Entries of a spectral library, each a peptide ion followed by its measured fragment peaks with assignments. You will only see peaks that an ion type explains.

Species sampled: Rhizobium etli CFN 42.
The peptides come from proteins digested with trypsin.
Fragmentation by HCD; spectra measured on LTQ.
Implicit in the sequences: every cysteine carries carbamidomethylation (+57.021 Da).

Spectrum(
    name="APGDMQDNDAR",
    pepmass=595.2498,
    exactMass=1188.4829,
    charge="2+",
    ions=[(141.103,247,"a2"),(155.082,65,"int PG"),(157.109,29,"y1-H2O"),(158.093,44,"y1-NH3"),(169.098,132,"b2"),(175.119,278,"y1"),(226.119,48,"b3"),(229.130,29,"y2-NH3"),(246.157,690,"y2"),(270.109,237,"int PGD"),(341.146,126,"b4"),(361.183,40,"y3"),(401.150,56,"int PGDM"),(472.187,35,"b5"),(475.227,148,"y4"),(550.727,36,"y10-H2O++"),(551.218,55,"y10-NH3++"),(559.731,999,"y10++"),(590.253,195,"y5"),(600.246,33,"b6"),(644.235,38,"int PGDMQD"),(701.289,43,"y6-NH3"),(718.313,267,"y6"),(849.353,301,"y7"),(944.339,132,"b9"),(964.382,195,"y8"),(1004.375,29,"y9-NH3"),(1021.402,759,"y9"),(1118.458,68,"y10")]
)
How sure: 0.99

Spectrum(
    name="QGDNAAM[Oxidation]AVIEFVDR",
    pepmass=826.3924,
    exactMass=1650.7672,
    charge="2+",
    ions=[(120.081,195,"imm(F)"),(175.119,716,"y1"),(186.088,130,"b2"),(283.104,97,"b3-H2O"),(290.146,165,"y2"),(301.115,139,"b3"),(389.215,187,"y3"),(398.131,342,"b4-NH3"),(468.184,100,"b5-H2O"),(469.169,942,"b5-NH3"),(536.284,390,"y4"),(540.206,354,"b6-NH3"),(665.327,529,"y5"),(687.242,244,"b7-NH3"),(758.278,134,"b8-NH3"),(778.412,924,"y6"),(817.388,664,"precursor-H2O++"),(877.481,665,"y7"),(948.518,999,"y8"),(1031.556,663,"y9-CH4SO"),(1095.552,493,"y9"),(1102.593,661,"y10-CH4SO"),(1166.591,618,"y10"),(1173.632,187,"y11-CH4SO"),(1237.631,180,"y11")]
)
How sure: 0.99

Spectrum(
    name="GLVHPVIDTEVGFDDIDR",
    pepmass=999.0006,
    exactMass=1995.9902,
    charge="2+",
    ions=[(110.072,366,"imm(H)"),(120.081,27,"imm(F)"),(169.134,33,"int PV-CO"),(171.113,29,"b2"),(175.119,136,"y1"),(197.129,39,"int PV"),(209.140,54,"int VH-CO"),(235.120,66,"int HP"),(237.135,36,"int VH"),(379.246,273,"a4"),(403.231,109,"y3"),(407.241,395,"b4"),(504.294,27,"b5"),(518.258,106,"y4"),(603.362,42,"b6"),(716.451,36,"b7"),(795.887,45,"y14++"),(831.474,44,"b8"),(837.375,82,"y7"),(855.412,200,"y15-H2O++"),(864.418,150,"y15++"),(936.444,84,"y8"),(1061.565,23,"b10"),(1065.485,38,"y9"),(1166.534,203,"y10"),(1281.562,153,"y11"),(1394.647,149,"y12"),(1572.757,29,"y14-H2O"),(1573.760,31,"y14-H2O isotope"),(1590.768,999,"y14")]
)
How sure: 0.99

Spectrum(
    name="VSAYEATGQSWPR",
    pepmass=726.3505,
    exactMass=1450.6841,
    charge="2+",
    ions=[(136.076,118,"imm(Y)"),(159.114,30,"a2"),(169.098,74,"b2-H2O"),(175.119,120,"y1"),(187.108,37,"b2"),(207.113,81,"int AY-CO"),(235.108,39,"int AY"),(240.135,178,"b3-H2O"),(255.145,63,"y2-NH3"),(258.145,37,"b3"),(265.119,28,"int YE-CO"),(272.172,999,"y2"),(293.114,66,"int YE"),(322.140,40,"int SAY"),(364.151,50,"int AYE"),(451.184,27,"int SAYE"),(458.253,40,"y3"),(545.284,70,"y4"),(673.343,26,"y5"),(730.364,198,"y6"),(831.412,238,"y7"),(884.434,33,"y8-H2O"),(902.449,359,"y8"),(1013.477,45,"y9-H2O"),(1031.492,317,"y9"),(1194.556,142,"y10"),(1265.594,81,"y11"),(1352.623,41,"y12")]
)
How sure: 0.99

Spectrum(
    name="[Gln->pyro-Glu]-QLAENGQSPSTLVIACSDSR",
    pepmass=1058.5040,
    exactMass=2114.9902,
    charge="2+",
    ions=[(172.072,20,"int NG"),(175.120,95,"y1"),(201.088,118,"int AE"),(226.082,28,"int EN-H2O"),(244.093,38,"int EN"),(262.151,246,"y2"),(268.166,47,"a3"),(273.120,32,"int GQS"),(283.105,69,"int ENG-H2O"),(296.161,62,"b3"),(300.130,33,"int NGQ"),(301.114,29,"int ENG"),(315.130,53,"int AEN"),(377.179,23,"y3"),(387.163,28,"int NGQS"),(425.203,78,"b4"),(464.212,95,"y4"),(498.294,56,"int PSTLV"),(539.248,42,"b5"),(578.258,24,"b6-H2O"),(596.268,172,"b6"),(611.378,33,"int PSTLVI"),(624.242,235,"y5"),(695.279,621,"y6"),(706.317,38,"b7-H2O"),(707.304,41,"b7-NH3"),(793.352,65,"b8-H2O"),(794.333,139,"b8-NH3"),(808.363,506,"y7"),(811.359,206,"b8"),(907.432,296,"y8"),(1020.515,148,"y9"),(1121.566,101,"y10"),(1208.594,70,"y11"),(1287.640,40,"y12-H2O"),(1305.649,999,"y12"),(1374.665,30,"y13-H2O"),(1392.680,506,"y13"),(1520.731,39,"y14"),(1577.762,78,"y15")]
)
How sure: 0.99